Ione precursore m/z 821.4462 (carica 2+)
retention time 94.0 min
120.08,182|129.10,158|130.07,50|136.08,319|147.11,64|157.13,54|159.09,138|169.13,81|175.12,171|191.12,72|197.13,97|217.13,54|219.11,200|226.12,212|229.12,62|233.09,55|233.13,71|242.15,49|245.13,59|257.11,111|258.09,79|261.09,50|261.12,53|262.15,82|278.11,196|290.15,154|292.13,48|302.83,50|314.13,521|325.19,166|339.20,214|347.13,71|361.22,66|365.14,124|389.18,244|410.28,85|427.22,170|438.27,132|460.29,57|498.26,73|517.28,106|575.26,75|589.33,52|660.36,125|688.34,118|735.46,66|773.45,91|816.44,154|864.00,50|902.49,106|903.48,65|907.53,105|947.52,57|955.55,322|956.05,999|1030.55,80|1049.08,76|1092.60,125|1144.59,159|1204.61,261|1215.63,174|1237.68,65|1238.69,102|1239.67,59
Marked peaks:
- 292.13: y2 +C(cam)L
- 389.18: y3 +P
- 517.28: y4 +K
- 816.44: y6 +WI
- 903.48: y7 +S
- 1204.61: y10 +PGF
- 197.13: b2 +VP
- 325.19: b3 +Q
- 438.27: b4 +L
- 169.13: a2
- 410.28: a4
- 120.08: F immonium
- 159.09: W immonium
What it could be:
#1 VPQLPGFSWIKPC(cam)L: 0.99
Modified residues: carbamidomethylation on C13 | Formula: C79H120N18O18S | Theoretical neutral mass: 1640.8749 Da | Error: +1.8 ppm | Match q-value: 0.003 | Taxon: Mus musculus | Order not shown by the fragments: V1-P2, P5-F7, W9-I10, C13-L14

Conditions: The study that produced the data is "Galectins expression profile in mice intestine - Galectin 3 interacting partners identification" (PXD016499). Organism: Mus musculus. Protease: trypsin. Fragmentation method: HCD.